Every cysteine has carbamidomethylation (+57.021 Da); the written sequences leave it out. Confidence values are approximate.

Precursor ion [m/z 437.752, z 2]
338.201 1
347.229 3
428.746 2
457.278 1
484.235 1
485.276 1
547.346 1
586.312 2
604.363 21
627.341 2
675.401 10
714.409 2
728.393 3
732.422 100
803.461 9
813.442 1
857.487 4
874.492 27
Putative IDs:
1. AAGAGK(+72.02)VTK (leaning, 75%)
2. anything else (doubtful, 25%)
Identified fragments:
338.201 1 y6++
347.229 3 y3
428.746 2 p-H2O++
457.278 1 ?
484.235 1 ?
485.276 1 ?
547.346 1 y4
586.312 2 ?
604.363 21 y5
627.341 2 b7
675.401 10 y6
714.409 2 y7-H2O
728.393 3 b8
732.422 100 y7
803.461 9 y8
813.442 1 ?
857.487 4 ?
874.492 27 p

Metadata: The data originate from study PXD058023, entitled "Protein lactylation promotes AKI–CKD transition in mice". Sampled organism(s): Mus musculus. The sample: material: kidney. Protease for the digest: trypsin. Measurements were performed with timsTOF Pro as the instrument. Fragment m/z values are singly charged equivalents where a charge could be assigned, and as recorded otherwise.